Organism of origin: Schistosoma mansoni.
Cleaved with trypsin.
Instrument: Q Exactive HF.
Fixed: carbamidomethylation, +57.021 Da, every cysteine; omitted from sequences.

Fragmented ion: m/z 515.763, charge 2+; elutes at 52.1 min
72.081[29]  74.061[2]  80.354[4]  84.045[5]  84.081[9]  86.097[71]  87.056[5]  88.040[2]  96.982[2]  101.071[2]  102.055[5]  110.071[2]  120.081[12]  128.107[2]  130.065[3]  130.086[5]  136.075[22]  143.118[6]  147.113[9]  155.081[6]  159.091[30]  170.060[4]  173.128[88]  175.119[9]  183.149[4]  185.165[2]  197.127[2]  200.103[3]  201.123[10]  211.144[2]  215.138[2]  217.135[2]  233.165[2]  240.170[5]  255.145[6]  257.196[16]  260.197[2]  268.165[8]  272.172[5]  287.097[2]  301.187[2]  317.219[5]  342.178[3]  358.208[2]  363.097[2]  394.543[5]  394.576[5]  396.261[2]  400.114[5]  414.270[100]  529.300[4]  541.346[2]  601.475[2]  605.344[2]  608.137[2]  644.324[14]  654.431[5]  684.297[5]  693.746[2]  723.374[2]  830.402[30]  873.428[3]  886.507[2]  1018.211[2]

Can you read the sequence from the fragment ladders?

The precursor at m/z 515.763 with charge 2+ has a neutral mass of 1029.511 Da.

y ladder, read from the C-terminal end, beginning with water plus a proton (19.018):
y1 147.113: +128.095 = K
y2 260.197: +113.084 = L/I
y3 317.219: +57.022 = G
y4 414.270: +97.051 = P
y5 529.300: +115.030 = D
y6 644.324: +115.024 = D
y7 830.402: +186.078 = W
MH+ - last y ion: 200.12 = possibly L/I + S, or T + V (order not shown)

From these steps alone: [gap 200.12]WDDPGLK. Read L as L or I.

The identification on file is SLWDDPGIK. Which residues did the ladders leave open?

SL accounts for the 200.12 gap (calc. 200.116).
Calculated mass 1029.513 Da; observed 1029.511 Da.

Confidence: 99%
Labelled peaks: K-NH3 immonium at 84.081 | L/I immonium at 86.097 | D immonium at 88.040 | y1-NH3 at 130.086 | y1 at 147.113 | PG internal at 155.081 | W immonium at 159.091 | a2 at 173.128 | b2 at 201.123 | y2 at 260.197 | PGI internal at 268.165 | y3 at 317.219 | y4-H2O at 396.261 | y4 at 414.270 | y5 at 529.300 | y6 at 644.324 | y7 at 830.402